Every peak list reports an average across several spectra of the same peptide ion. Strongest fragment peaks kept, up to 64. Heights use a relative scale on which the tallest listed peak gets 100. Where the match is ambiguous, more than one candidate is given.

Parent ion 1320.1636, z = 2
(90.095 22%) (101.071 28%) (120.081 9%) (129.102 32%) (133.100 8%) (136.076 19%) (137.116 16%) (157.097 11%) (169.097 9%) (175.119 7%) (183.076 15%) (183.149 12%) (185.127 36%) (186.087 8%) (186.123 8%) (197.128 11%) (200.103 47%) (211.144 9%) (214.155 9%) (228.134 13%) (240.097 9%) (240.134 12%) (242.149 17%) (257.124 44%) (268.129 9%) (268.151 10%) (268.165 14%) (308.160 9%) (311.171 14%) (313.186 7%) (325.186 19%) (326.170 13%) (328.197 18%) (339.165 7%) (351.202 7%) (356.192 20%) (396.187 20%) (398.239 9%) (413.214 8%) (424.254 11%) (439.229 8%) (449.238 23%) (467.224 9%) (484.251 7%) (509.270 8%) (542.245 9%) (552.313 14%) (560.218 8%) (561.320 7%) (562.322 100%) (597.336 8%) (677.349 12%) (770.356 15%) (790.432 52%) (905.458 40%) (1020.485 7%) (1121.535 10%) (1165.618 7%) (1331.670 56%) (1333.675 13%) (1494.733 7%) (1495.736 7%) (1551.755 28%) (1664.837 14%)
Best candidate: AQGVQLTAK[+43.9898]LGYPITDDLDIYTR[+43.9898]
Chance of being right: 60%
Peak annotations:
101.071 → Q immonium
136.076 → Y immonium
183.076 → b2-NH3+
200.103 → b2+
240.097 → b3-NH3+
257.124 → b3+
328.197 → a4+
339.165 → b4-NH3+
356.192 → b4+
467.224 → b5-NH3+
484.251 → b5+
597.336 → b6+

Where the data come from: Derived from Escherichia coli. Ions fragmented via HCD.